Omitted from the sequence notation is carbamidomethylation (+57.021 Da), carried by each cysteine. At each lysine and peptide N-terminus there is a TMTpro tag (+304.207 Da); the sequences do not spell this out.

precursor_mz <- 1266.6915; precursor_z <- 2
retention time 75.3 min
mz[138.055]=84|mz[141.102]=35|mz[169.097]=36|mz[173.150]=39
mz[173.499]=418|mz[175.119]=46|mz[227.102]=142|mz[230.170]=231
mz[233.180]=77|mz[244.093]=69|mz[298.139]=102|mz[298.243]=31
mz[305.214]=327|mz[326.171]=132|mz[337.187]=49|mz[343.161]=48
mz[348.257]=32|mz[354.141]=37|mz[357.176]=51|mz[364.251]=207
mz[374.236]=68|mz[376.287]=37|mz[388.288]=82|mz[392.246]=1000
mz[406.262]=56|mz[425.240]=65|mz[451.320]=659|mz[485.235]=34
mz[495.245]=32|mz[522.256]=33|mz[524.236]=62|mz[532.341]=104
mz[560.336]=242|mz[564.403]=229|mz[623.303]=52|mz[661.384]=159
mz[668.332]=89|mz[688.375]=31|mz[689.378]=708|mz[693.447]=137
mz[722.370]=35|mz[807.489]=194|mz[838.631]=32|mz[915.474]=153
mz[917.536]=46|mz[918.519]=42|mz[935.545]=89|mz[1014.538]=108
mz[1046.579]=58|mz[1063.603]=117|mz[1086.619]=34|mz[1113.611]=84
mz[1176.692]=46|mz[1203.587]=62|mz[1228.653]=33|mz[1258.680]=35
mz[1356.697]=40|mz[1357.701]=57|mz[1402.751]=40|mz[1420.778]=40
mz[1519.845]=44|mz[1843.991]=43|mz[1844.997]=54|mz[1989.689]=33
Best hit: SPAEPEVVNEIQQNELK
Probability correct: 0.99
Next best: none in contention
Modified residues: only the fixed ones
Molecular formula: C98[13C]14H184N24[15N]4O37
Calculated mass: 2531.3728 Da
Precursor mass error: -1.7 ppm
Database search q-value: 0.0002
Residues whose order the peaks leave open: P2-A3, P5-E6, N9-E10
Ions assigned:
mz[138.055]=84 (unknown)|mz[141.102]=35 (PA-28 internal)|mz[169.097]=36 (PA internal)|mz[173.150]=39 (unknown)
mz[173.499]=418 (unknown)|mz[175.119]=46 (unknown)|mz[227.102]=142 (EP internal)|mz[230.170]=231 (unknown)
mz[233.180]=77 (unknown)|mz[244.093]=69 (NE internal)|mz[298.139]=102 (PAE internal)|mz[298.243]=31 (unknown)
mz[305.214]=327 (whole tag)|mz[326.171]=132 (PEV internal)|mz[337.187]=49 (unknown)|mz[343.161]=48 (VNE internal)
mz[348.257]=32 (unknown)|mz[354.141]=37 (unknown)|mz[357.176]=51 (NEI internal)|mz[364.251]=207 (a1)
mz[374.236]=68 (unknown)|mz[376.287]=37 (unknown)|mz[388.288]=82 (unknown)|mz[392.246]=1000 (b1)
mz[406.262]=56 (unknown)|mz[425.240]=65 (PEVV internal)|mz[451.320]=659 (y1)|mz[485.235]=34 (NEIQ internal)
mz[495.245]=32 (unknown)|mz[522.256]=33 (unknown)|mz[524.236]=62 (PAEPE internal)|mz[532.341]=104 (a3)
mz[560.336]=242 (b3)|mz[564.403]=229 (y2)|mz[623.303]=52 (PAEPEV internal)|mz[661.384]=159 (a4)
mz[668.332]=89 (unknown)|mz[688.375]=31 (unknown)|mz[689.378]=708 (b4)|mz[693.447]=137 (y3)
mz[722.370]=35 (unknown)|mz[807.489]=194 (y4)|mz[838.631]=32 (unknown)|mz[915.474]=153 (b6)
mz[917.536]=46 (y5-18)|mz[918.519]=42 (y5-17)|mz[935.545]=89 (y5)|mz[1014.538]=108 (b7)
mz[1046.579]=58 (y6-17)|mz[1063.603]=117 (y6)|mz[1086.619]=34 (unknown)|mz[1113.611]=84 (b8)
mz[1176.692]=46 (y7)|mz[1203.587]=62 (unknown)|mz[1228.653]=33 (unknown)|mz[1258.680]=35 (unknown)
mz[1356.697]=40 (b10)|mz[1357.701]=57 (b10+i)|mz[1402.751]=40 (y9-17)|mz[1420.778]=40 (unknown)
mz[1519.845]=44 (unknown)|mz[1843.991]=43 (y13)|mz[1844.997]=54 (y13+i)|mz[1989.689]=33 (unknown)

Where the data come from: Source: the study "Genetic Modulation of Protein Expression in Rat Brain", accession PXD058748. Origin (species): Rattus norvegicus. Proteins were subjected to digestion with trypsin. Fragment spectra were generated by HCD and measured on Orbitrap Fusion.